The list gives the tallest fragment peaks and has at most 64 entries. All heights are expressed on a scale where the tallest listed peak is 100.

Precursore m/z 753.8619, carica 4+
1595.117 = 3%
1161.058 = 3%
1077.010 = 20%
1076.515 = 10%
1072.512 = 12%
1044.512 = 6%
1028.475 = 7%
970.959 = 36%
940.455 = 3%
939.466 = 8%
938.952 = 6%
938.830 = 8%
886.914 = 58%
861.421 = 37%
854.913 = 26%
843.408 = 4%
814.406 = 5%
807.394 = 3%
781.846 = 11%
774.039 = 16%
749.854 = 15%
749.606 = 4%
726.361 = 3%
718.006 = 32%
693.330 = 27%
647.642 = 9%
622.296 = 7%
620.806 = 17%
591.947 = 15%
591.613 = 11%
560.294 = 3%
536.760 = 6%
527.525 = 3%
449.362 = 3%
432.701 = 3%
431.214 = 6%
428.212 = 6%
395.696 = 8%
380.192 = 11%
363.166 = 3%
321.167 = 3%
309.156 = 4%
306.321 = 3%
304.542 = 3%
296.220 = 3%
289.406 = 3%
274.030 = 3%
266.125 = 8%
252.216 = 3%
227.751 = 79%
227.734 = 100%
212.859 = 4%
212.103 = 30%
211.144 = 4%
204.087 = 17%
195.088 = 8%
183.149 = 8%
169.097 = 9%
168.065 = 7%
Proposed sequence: GHAPSTAAPAPNPAPLSSSM[+15.9949]QPDEERQPR (90%)
Chemical formula: C125H198N40O45S
Calculated mass: 3011.4155 Da
Precursor error: +1.0 ppm
Matched intensity: 63%
Bonds covered: 9 of 28
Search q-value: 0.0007
Observed mass: 3011.418 Da
Residues whose order the peaks leave open: G1-H2, P4-A7, P11-N12, P13-A14, P15-L16, S17-R29
Peak assignments:
  169.097 internal-AP
  183.149 internal-PL-CO
  195.088 b2
  211.144 internal-PL
  212.103 internal-PN
  266.125 b3
  309.156 internal-PNP
  380.192 internal-PAPN
  395.696 b9^2
  428.212 internal-PSTAA
  431.214 b10^2
  536.760 b12^2
  591.613 y15^3
  591.947 y15^3 M+1
  620.806 b14^2
  622.296 b7
  647.642 y17^3
  693.330 b8
  718.006 y19^3
  749.606 p-NH3^4
  749.854 p-NH3^4 M+1
  774.039 y21^3
  781.846 y13^2
  843.408 b10-H2O
  854.913 y15-CH4SO^2
  861.421 b10
  886.914 y15^2
  940.455 b11-H2O
  970.959 y17^2
  1044.512 y19-CH4SO^2
  1072.512 b12
  1076.515 y19^2
  1077.010 y19^2 M+1

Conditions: Enzyme used for proteolysis: trypsin. Ions fragmented via HCD.